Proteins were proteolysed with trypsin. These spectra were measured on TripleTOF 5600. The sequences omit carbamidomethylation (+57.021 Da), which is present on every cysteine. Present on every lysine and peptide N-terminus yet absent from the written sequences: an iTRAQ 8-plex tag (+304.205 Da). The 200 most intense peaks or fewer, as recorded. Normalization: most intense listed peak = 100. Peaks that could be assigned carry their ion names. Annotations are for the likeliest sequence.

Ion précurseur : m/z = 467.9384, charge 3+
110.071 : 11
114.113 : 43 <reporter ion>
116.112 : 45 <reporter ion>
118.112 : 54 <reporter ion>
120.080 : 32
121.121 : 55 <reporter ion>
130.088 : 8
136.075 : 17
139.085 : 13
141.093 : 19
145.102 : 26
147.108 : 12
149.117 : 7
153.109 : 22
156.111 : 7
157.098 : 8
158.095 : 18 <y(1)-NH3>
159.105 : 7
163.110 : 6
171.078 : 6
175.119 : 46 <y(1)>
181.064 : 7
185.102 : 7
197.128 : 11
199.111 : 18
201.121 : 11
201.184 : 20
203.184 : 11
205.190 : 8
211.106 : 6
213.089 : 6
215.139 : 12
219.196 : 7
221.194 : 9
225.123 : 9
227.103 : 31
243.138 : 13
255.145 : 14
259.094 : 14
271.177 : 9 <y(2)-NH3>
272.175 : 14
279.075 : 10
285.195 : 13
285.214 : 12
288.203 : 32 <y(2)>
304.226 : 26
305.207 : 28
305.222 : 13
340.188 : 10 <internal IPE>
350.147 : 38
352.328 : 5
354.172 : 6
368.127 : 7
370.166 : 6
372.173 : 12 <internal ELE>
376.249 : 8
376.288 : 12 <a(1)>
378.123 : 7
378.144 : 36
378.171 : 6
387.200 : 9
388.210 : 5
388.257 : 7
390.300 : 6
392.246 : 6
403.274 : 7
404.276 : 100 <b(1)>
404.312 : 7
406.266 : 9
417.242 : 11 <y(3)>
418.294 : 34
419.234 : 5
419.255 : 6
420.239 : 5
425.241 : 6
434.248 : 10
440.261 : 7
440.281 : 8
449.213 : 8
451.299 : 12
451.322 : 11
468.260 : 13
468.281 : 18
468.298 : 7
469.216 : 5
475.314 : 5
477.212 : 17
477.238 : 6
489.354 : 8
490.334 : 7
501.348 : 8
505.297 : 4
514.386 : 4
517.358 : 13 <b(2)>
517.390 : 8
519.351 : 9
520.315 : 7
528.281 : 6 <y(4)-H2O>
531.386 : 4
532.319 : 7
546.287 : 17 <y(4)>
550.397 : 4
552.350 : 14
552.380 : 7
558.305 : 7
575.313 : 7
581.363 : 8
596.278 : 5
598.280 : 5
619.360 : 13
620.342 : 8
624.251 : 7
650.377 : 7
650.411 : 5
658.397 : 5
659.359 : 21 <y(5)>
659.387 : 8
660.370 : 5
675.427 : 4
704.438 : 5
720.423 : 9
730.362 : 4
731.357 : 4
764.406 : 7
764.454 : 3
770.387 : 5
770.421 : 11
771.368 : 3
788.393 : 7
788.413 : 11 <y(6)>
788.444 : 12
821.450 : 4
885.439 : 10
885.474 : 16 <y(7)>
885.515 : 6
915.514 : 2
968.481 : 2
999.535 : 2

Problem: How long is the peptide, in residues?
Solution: 9 amino acid residues.

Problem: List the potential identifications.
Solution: VIPELEEIR
Conf.: 0.99